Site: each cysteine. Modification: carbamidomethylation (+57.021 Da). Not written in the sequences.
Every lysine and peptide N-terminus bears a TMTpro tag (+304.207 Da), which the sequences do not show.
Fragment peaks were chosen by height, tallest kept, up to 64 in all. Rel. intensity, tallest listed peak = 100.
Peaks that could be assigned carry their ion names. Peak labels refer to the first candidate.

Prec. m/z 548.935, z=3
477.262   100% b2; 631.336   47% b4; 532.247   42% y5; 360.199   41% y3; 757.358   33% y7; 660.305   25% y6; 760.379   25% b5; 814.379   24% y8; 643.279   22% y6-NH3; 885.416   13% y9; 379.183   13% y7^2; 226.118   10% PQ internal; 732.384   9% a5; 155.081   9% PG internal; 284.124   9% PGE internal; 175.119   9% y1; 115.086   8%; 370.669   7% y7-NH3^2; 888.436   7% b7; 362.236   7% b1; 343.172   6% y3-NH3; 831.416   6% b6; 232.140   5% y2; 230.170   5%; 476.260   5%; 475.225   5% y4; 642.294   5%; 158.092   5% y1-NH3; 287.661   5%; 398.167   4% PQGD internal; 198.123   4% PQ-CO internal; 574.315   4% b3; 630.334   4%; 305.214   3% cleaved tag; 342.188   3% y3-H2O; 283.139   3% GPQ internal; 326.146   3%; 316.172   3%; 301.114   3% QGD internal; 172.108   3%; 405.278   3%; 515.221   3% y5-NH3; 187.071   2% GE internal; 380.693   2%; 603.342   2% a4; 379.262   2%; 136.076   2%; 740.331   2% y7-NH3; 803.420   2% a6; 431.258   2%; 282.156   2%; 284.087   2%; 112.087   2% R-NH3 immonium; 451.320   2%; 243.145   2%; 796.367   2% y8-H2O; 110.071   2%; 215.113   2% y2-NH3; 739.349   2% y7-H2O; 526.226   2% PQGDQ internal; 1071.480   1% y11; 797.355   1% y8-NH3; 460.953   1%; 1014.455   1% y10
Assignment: GDPGEAGPQGDQGR (0.99)
Elemental formula: C60[13C]7H106N20[15N]2O26 | Theoretical neutral mass: 1643.7824 Da | Bonds covered: 13 of 13 | Protein's organism: Mus musculus

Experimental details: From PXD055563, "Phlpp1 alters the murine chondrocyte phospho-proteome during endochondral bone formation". Organism(s): Mus musculus. Sample details: material: chondrocytes; extract: total protein (unenriched); fraction: 05. The protein sample was treated with trypsin for digestion. The instrument in this experiment was Orbitrap Fusion Lumos.